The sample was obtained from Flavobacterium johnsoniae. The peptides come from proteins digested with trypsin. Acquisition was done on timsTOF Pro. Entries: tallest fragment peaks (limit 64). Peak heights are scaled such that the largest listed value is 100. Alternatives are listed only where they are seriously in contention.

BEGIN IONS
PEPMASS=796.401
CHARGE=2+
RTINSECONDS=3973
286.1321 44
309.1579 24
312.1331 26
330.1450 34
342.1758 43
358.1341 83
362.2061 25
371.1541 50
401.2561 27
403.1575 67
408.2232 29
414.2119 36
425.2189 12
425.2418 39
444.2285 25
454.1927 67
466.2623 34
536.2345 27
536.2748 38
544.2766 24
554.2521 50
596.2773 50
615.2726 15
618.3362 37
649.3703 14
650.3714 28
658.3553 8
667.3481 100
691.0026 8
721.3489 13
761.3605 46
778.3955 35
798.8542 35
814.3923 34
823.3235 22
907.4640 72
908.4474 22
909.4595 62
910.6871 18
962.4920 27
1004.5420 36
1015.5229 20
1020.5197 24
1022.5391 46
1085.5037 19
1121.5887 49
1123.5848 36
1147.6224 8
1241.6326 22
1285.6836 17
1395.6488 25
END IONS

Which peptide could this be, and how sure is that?
ENNITLEEIQNFK [99%]

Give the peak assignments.
408.2232 (y3 +NFK), 536.2748 (y4 +Q), 649.3703 (y5 +I), 778.3955 (y6 +E), 907.4640 (y7 +E), 1020.5197 (y8 +L), 1121.5887 (y9 +T), 358.1341 (b3 +ENN), 814.3923 (b7), 454.1927 (b4-17), 554.2521 (b5-18), 667.3481 (b6-18), 330.1450 (a3), 342.1758 (internal-NNI)

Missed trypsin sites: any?
Missed sites: 0.

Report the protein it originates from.
Proton-dependent oligopeptide transporter, POT family (SAMN05444388_101520, A0A1M5GQG2), residues 2 to 14.